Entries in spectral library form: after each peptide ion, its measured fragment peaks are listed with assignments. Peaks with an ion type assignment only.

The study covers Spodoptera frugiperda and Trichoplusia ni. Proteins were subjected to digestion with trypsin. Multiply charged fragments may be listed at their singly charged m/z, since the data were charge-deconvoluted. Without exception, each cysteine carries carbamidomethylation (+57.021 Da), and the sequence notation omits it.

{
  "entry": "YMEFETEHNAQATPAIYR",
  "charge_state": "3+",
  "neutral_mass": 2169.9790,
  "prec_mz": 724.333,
  "mz_values": [110.072, 120.081, 136.076, 157.134, 169.097, 175.119, 185.128, 233.095, 249.123, 252.109, 261.090, 267.116, 277.118, 282.181, 295.110, 321.155, 338.182, 368.156, 424.154, 451.264, 522.304, 602.330, 619.356, 720.404, 791.445, 902.478, 919.501, 990.537, 1104.581, 1224.615, 1241.640, 1370.686, 1747.840, 1858.864, 1876.882],
  "intensity_values": [27, 10, 83, 8, 5, 20, 9, 4, 8, 10, 10, 100, 8, 5, 24, 4, 9, 5, 8, 5, 6, 6, 65, 17, 30, 3, 19, 28, 31, 6, 29, 4, 9, 11, 11],
  "ion": ["H immonium", "F immonium", "Y immonium", "internal AI-CO", "internal PA", "y1", "internal AI", "internal ME-CO", "internal EF-CO", "internal HN", "internal ME", "a2", "internal EF", "internal PAI", "b2", "y2-NH3", "y2", "internal TEH", "b3", "y3", "y4", "y5-NH3", "y5", "y6", "y7", "y8-NH3", "y8", "y9", "y10", "y11-NH3", "y11", "y12", "y15", "y16-H2O", "y16"]
}
Probability: 99%